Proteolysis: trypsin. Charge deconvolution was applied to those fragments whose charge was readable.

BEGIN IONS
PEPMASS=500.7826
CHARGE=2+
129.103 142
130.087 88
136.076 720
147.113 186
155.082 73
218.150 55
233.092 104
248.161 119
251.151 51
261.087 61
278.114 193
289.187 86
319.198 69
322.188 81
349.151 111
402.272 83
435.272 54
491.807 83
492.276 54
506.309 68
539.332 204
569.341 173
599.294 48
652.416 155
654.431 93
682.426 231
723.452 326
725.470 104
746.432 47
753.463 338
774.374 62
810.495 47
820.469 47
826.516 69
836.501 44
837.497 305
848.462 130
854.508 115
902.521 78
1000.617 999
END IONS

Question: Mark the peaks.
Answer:
m/z 129.10: y1-H2O
m/z 130.09: y1-NH3
m/z 136.08: imm Y
m/z 147.11: y1
m/z 218.15: y2
m/z 251.15: LH internal
m/z 261.09: b2-NH3
m/z 278.11: b2
m/z 289.19: y3
m/z 322.19: ALH internal
m/z 349.15: b3
m/z 402.27: y4
m/z 435.27: ALHI internal
m/z 539.33: y5
m/z 599.29: b5
m/z 652.42: y6
m/z 723.45: y7
m/z 820.47: y8-NH3
m/z 837.50: y8

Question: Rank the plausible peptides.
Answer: YNALHIAAK
P(correct): 0.99

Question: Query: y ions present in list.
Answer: y1, y2, y3, y4, y5, y6, y7 and y8.

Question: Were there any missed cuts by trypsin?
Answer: Count: 0.

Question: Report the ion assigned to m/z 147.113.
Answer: At m/z 147.113: y1, corresponding to the last residue (K), charge 1+.

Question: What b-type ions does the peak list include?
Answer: b2, b3 and b5.